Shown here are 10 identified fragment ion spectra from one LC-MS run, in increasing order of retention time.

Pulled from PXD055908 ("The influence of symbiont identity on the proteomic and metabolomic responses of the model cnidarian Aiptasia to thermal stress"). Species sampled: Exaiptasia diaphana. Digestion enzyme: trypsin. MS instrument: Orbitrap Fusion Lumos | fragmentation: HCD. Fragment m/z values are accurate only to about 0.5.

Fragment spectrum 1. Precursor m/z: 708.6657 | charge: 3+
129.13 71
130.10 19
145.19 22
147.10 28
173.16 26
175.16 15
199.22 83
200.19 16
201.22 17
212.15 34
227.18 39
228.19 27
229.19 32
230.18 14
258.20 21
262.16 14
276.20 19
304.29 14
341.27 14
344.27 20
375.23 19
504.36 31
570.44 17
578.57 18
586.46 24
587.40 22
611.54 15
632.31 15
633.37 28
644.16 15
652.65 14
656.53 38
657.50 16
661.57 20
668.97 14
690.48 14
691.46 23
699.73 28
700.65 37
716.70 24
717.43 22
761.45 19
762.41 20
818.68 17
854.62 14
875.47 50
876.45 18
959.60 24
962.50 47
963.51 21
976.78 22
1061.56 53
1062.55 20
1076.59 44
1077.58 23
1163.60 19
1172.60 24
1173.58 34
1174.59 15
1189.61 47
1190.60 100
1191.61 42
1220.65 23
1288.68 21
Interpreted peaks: 129.13 (y1-H2O), 145.19 (a2), 147.10 (y1), 173.16 (b2), 212.15 (b3-H2O), 375.23 (y4-NH3), 656.53 (y6), 657.50 (y6 M+1), 661.57 (y13 2+), 818.68 (y16 2+), 962.50 (y9-NH3), 963.51 (y9-NH3 M+1), 976.78 (y20 2+), 1163.60 (y11), 1220.65 (y12)
Top candidate: ATGSTASVQTGPSADHTYGTSK
Reliability: 0.90
Mass error: -0.7 ppm
Matched intensity: 25%
Measured neutral mass: 2122.975 Da

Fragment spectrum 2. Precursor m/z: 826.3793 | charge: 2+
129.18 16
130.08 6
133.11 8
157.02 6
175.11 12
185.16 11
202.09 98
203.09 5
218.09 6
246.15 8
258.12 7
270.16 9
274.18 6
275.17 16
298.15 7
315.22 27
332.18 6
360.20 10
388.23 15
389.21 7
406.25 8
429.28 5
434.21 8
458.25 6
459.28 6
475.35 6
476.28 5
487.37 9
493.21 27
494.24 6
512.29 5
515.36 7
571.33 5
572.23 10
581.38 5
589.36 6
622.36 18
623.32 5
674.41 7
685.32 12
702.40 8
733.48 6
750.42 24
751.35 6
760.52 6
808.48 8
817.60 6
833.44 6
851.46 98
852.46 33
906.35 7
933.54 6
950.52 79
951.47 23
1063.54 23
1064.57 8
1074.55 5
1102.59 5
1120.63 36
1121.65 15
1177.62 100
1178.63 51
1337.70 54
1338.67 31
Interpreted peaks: 175.11 (y1), 185.16 (b2-NH3), 202.09 (b2), 246.15 (y2), 298.15 (b3-NH3), 315.22 (b3), 388.23 (y3-H2O), 406.25 (y3), 458.25 (b4-NH3), 493.21 (y4), 494.24 (y4 M+1), 515.36 (b5-NH3), 571.33 (b6-H2O), 572.23 (b6-NH3), 622.36 (y5), 623.32 (y5 M+1), 674.41 (a7), 685.32 (b7-NH3), 702.40 (b7), 733.48 (y6-NH3), 750.42 (y6), 751.35 (y6 M+1), 817.60 (parent-H2O 2+), 833.44 (y7-H2O), 851.46 (y7), 852.46 (y7 M+1), 933.54 (y8-NH3), 950.52 (y8), 951.47 (y8 M+1), 1063.54 (y9), 1064.57 (y9 M+1), 1102.59 (y10-H2O), 1120.63 (y10), 1121.65 (y10 M+1), 1177.62 (y11), 1178.63 (y11 M+1), 1337.70 (y12), 1338.67 (y12 M+1)
Top candidate: SNIC[+57.0215]GGLVTQESC[+57.0215]AR
Reliability: 0.99
Mass error: -0.8 ppm
Matched intensity: 83%
Measured neutral mass: 1650.744 Da

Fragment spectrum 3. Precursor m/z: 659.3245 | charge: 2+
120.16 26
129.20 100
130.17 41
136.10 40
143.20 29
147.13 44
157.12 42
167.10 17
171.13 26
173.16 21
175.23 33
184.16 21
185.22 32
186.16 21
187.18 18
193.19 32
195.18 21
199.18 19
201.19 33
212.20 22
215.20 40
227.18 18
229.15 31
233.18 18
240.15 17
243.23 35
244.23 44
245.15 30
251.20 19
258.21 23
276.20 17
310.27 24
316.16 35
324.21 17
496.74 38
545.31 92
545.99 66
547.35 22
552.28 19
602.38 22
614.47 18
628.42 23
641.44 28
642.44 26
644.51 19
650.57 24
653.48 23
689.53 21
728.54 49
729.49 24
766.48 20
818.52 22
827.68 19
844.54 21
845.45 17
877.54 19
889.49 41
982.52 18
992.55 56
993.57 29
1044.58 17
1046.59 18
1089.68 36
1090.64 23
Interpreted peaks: 120.16 (F immonium), 129.20 (y1-H2O), 147.13 (y1), 201.19 (a2), 212.20 (b2-NH3), 229.15 (b2), 496.74 (y9 2+), 545.31 (y10 2+), 552.28 (y5 or b5), 602.38 (y11 2+), 650.57 (parent-H2O 2+), 653.48 (y6), 766.48 (y7 or b7), 877.54 (y8-H2O), 992.55 (y9), 993.57 (y9 M+1), 1089.68 (y10), 1090.64 (y10 M+1)
Top candidate: NNPPELTGNFSK
Reliability: 0.99
Mass error: -1.2 ppm
Matched intensity: 35%
Measured neutral mass: 1316.634 Da

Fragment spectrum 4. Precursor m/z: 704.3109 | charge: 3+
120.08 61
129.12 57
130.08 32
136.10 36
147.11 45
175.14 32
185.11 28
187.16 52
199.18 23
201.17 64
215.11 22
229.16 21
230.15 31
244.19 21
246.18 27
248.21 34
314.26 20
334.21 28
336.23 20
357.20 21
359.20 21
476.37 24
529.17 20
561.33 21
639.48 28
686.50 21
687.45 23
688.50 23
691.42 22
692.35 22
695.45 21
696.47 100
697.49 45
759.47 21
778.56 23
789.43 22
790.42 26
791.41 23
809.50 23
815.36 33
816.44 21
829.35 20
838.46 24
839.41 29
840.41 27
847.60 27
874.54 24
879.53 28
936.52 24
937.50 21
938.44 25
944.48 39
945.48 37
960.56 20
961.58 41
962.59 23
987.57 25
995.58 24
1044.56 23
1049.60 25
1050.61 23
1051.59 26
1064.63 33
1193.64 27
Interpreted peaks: 129.12 (y1-H2O), 136.10 (Y immonium), 147.11 (y1), 248.21 (y2), 476.37 (y4), 639.48 (y5), 696.47 (y6), 697.49 (y6 M+1), 809.50 (y7), 815.36 (b8), 816.44 (b8 M+1), 944.48 (b9)
Top candidate: LYHDDGGGEEDNLGYDITK
Reliability: 0.99
Mass error: -0.9 ppm
Matched intensity: 26%
Measured neutral mass: 2109.911 Da

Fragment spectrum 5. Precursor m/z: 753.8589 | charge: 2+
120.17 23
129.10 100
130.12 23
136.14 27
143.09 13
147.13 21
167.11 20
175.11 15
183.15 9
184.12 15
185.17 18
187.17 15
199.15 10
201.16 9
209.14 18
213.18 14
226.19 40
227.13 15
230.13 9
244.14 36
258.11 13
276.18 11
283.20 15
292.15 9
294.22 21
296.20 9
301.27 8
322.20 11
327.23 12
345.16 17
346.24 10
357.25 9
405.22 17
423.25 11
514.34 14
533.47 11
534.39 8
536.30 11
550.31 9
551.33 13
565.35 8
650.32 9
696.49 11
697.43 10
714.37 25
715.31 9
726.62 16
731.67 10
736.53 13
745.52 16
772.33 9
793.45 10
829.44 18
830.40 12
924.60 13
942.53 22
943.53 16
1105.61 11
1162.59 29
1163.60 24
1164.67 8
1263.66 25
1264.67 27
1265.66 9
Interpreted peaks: 120.17 (F immonium), 129.10 (y1-H2O), 136.14 (Y immonium), 147.13 (y1), 226.19 (b2-H2O), 244.14 (b2), 276.18 (y2-H2O), 294.22 (y2), 327.23 (b3-H2O), 345.16 (b3), 405.22 (y3-H2O), 423.25 (y3), 551.33 (y4), 565.35 (b5), 714.37 (y5), 715.31 (y5 M+1), 793.45 (b7), 829.44 (y6), 830.40 (y6 M+1), 942.53 (y7), 943.53 (y7 M+1), 1105.61 (y8), 1162.59 (y9), 1163.60 (y9 M+1), 1263.66 (y10)
Top candidate: DKTGYLDYQEFK
Reliability: 0.99
Mass error: -0.4 ppm
Matched intensity: 53%
Measured neutral mass: 1505.703 Da

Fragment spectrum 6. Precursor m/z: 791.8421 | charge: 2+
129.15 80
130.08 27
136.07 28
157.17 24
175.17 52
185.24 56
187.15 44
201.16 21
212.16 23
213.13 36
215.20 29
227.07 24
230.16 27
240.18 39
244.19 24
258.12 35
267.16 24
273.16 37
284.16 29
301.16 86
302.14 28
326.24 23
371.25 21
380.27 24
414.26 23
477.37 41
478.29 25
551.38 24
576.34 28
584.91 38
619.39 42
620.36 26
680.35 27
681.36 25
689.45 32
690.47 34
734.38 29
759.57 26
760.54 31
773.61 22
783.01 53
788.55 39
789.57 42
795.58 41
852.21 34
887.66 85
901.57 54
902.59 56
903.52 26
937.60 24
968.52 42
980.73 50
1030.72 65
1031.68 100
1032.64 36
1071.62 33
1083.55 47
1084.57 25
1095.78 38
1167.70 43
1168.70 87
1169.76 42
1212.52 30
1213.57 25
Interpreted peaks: 157.17 (y1-H2O), 175.17 (y1), 230.16 (a2), 240.18 (b2-H2O), 258.12 (b2), 371.25 (b3), 619.39 (y5), 734.38 (y6), 783.01 (parent-H2O 2+), 968.52 (y8), 1083.55 (y9), 1084.57 (y9 M+1), 1212.52 (y10), 1213.57 (y10 M+1)
Top candidate: QEIEDSFDGNIC[+57.0215]R
Reliability: 0.90
Mass error: -2.1 ppm
Matched intensity: 20%
Measured neutral mass: 1581.670 Da

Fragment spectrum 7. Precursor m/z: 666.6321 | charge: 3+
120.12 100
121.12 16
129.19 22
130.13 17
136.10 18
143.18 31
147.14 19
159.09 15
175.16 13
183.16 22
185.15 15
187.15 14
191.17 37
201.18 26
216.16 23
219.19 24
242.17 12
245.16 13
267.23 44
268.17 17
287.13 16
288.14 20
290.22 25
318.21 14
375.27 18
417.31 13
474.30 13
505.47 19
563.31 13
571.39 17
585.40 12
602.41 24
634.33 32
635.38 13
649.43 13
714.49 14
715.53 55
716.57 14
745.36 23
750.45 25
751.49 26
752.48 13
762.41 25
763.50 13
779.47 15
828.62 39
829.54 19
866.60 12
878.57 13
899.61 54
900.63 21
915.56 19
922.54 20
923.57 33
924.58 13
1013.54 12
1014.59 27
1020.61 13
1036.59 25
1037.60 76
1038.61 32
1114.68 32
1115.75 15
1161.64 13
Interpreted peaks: 129.19 (y1-H2O), 136.10 (Y immonium), 147.14 (y1), 201.18 (y2-NH3), 216.16 (b2), 563.31 (y5), 634.33 (y6), 635.38 (y6 M+1), 745.36 (y7-NH3), 750.45 (b6), 762.41 (y7), 763.50 (y7 M+1)
Top candidate: QSYEELEDELQATEDAK
Reliability: 0.90
Mass error: -0.2 ppm
Matched intensity: 17%
Measured neutral mass: 1996.874 Da

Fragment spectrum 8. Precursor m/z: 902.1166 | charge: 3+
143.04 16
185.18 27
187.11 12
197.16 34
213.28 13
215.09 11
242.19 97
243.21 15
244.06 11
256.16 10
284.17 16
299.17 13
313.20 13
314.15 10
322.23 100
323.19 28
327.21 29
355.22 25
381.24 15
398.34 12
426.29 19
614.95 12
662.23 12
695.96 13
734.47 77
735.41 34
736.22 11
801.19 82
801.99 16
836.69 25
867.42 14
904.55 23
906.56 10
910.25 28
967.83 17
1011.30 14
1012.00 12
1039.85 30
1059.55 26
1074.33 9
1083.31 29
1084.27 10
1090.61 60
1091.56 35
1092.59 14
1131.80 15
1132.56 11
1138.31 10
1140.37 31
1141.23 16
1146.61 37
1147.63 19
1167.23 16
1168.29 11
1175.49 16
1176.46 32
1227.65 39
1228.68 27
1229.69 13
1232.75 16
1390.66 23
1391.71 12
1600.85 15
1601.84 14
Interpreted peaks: 143.04 (b2), 242.19 (b3), 322.23 (y2), 355.22 (b4), 398.34 (a5), 426.29 (b5), 695.96 (y12 2+), 734.47 (y6), 735.41 (y6 M+1), 801.19 (y14 2+), 836.69 (y15 2+ or b17 2+), 904.55 (y8), 910.25 (y16 2+), 967.83 (y17 2+), 1011.30 (y18 2+), 1039.85 (y19 2+), 1083.31 (y20 2+), 1090.61 (y10), 1091.56 (y10 M+1), 1140.37 (y21 2+), 1175.49 (y22 2+), 1227.65 (y11), 1228.68 (y11 M+1), 1390.66 (y12), 1391.71 (y12 M+1), 1600.85 (y14), 1601.84 (y14 M+1)
Top candidate: AAVLANSGSDFAPIYHGEGIPSIDFR
Reliability: 0.99
Mass error: -0.5 ppm
Matched intensity: 60%
Measured neutral mass: 2703.328 Da

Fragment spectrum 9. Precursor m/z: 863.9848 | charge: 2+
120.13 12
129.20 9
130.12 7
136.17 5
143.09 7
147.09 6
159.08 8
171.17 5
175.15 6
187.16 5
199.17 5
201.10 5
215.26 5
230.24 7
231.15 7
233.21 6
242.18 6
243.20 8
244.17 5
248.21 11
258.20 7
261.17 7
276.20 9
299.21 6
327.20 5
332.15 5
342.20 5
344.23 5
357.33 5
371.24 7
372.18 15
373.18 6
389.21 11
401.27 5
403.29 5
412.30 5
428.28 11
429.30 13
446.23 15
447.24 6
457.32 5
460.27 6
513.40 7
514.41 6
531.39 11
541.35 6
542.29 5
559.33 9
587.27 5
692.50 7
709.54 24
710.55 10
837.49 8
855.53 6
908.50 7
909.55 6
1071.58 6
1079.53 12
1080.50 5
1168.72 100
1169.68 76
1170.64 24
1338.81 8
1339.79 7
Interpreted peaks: 120.13 (F immonium), 136.17 (Y immonium), 175.15 (y1), 248.21 (a2), 258.20 (b2-H2O), 276.20 (b2), 342.20 (y3-NH3), 371.24 (b3-H2O), 372.18 (b3-NH3), 389.21 (b3), 428.28 (b4-H2O), 429.30 (b4-NH3), 446.23 (b4), 447.24 (b4 M+1), 531.39 (a5), 541.35 (b5-H2O), 559.33 (b5), 692.50 (y7-NH3), 709.54 (y7), 710.55 (y7 M+1), 837.49 (y8), 908.50 (y9), 1071.58 (y10), 1168.72 (y11), 1169.68 (y11 M+1), 1338.81 (y13), 1339.79 (y13 M+1)
Top candidate: QFLGIPYAQPPVGALR
Reliability: 0.98
Mass error: -0.9 ppm
Matched intensity: 63%
Measured neutral mass: 1725.955 Da

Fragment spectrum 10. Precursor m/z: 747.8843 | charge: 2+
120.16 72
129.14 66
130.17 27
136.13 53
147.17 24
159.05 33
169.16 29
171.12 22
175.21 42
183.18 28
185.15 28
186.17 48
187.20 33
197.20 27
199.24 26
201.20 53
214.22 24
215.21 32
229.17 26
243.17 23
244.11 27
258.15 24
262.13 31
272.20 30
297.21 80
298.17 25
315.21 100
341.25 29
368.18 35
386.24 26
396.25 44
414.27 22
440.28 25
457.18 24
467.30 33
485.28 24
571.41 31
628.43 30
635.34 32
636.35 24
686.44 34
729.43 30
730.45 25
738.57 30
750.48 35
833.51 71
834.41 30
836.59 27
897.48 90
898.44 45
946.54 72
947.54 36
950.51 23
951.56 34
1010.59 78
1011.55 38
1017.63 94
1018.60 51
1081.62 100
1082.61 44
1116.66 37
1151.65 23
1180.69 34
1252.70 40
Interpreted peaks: 120.16 (F immonium), 159.05 (a2), 169.16 (b2-H2O), 175.21 (y1), 244.11 (y2-H2O), 262.13 (y2), 297.21 (b3-H2O), 315.21 (b3), 386.24 (a4), 396.25 (b4-H2O), 414.27 (b4), 440.28 (y7-H2O 2+), 467.30 (b5-H2O), 485.28 (b5), 635.34 (y5), 750.48 (y6), 897.48 (y7), 898.44 (y7 M+1), 1010.59 (y8), 1011.55 (y8 M+1), 1081.62 (y9), 1082.61 (y9 M+1), 1180.69 (y10)
Top candidate: EGQVAIFDM[+15.9949]LLSR
Reliability: 0.99
Mass error: -0.5 ppm
Matched intensity: 43%
Measured neutral mass: 1493.754 Da